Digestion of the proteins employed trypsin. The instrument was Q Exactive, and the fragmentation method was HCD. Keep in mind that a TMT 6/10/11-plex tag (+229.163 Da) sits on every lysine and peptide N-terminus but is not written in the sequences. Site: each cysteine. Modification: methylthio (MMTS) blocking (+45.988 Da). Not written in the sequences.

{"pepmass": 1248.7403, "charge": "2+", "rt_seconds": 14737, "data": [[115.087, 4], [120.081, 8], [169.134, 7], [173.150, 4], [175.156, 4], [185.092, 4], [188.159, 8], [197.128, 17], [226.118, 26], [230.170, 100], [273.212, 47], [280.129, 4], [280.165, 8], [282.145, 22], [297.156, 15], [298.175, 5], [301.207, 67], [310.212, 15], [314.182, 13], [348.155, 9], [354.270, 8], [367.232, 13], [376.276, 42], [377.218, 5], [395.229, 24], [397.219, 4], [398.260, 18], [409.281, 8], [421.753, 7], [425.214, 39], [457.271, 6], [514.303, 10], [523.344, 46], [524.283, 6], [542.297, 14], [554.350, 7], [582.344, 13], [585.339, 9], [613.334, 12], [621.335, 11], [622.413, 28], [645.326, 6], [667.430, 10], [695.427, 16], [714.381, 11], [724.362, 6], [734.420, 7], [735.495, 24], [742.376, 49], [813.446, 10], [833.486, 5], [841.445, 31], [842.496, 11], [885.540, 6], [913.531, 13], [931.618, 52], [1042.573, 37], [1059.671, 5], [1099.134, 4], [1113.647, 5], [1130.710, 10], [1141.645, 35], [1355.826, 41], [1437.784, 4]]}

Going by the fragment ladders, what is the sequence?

Precursor neutral mass is 2495.466 Da (m/z 1248.7403, charge state 2+).

y ladder, read from the C-terminal end, beginning with water plus a proton (19.018):
y1 376.276: +357.258 = K(+229.16)
y2 523.344: +147.068 = F
y3 622.413: +99.069 = V
y4 735.495: +113.082 = L/I
y6 931.618: +196.123 = possibly P + V
y7 1059.671: +128.053 = Q
y8 1130.710: +71.039 = A
y10 1355.826: +225.116 = possibly P + Q
Interval from the last y ion to the full peptide (MH+): 1140.65 = a gap that this step does not resolve

b series, reading in from the N-terminus, initial value a proton (1.007):
b1 301.207: +300.200 = A with the terminal +229.16
b2 398.260: +97.053 = P
b4 582.344: +184.084 = possibly P + S
b5 695.427: +113.083 = L/I
b6 842.496: +147.069 = F
b7 913.531: +71.035 = A
b8 1042.573: +129.042 = E
b9 1141.645: +99.072 = V
b 1437.784: +296.139 = a gap that this step does not resolve

Reading, N- to C-terminus: AP<184.084>LFAEV<225.116>AQ<196.123>LVFK (unresolved stretches are given as masses). L stands for leucine or isoleucine, which have the same mass.

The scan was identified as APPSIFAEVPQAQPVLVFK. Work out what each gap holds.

184.084 = PS (calculated 184.085)
225.116 = PQ (calculated 225.111)
196.123 = PV (calculated 196.121)
The peptide's calculated mass is 2495.456 Da.

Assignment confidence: 0.99
Explained peaks:
m/z 120.081: imm(F)
m/z 169.134: int. VP-28
m/z 185.092: int. PS
m/z 197.128: int. VP
m/z 226.118: int. PQ
m/z 230.170: whole tag
m/z 273.212: a1
m/z 280.165: int. PSI-18
m/z 282.145: int. PPS
m/z 297.156: int. PQA
m/z 298.175: int. PSI
m/z 301.207: b1
m/z 310.212: int. PVL
m/z 348.155: int. FAE
m/z 376.276: y1
m/z 395.229: int. PPSI
m/z 398.260: b2
m/z 409.281: int. PVLV
m/z 425.214: int. PQAQ
m/z 523.344: y2
m/z 542.297: int. PPSIF
m/z 554.350: a4
m/z 582.344: b4
m/z 613.334: int. PPSIFA
m/z 621.335: int. PQAQPV
m/z 622.413: y3
m/z 645.326: int. PSIFAE
m/z 667.430: a5
m/z 695.427: b5
m/z 735.495: y4
m/z 842.496: b6
m/z 885.540: a7
m/z 913.531: b7
m/z 931.618: y6
m/z 1042.573: b8
m/z 1059.671: y7
m/z 1113.647: a9
m/z 1130.710: y8
m/z 1141.645: b9
m/z 1355.826: y10
m/z 1437.784: b12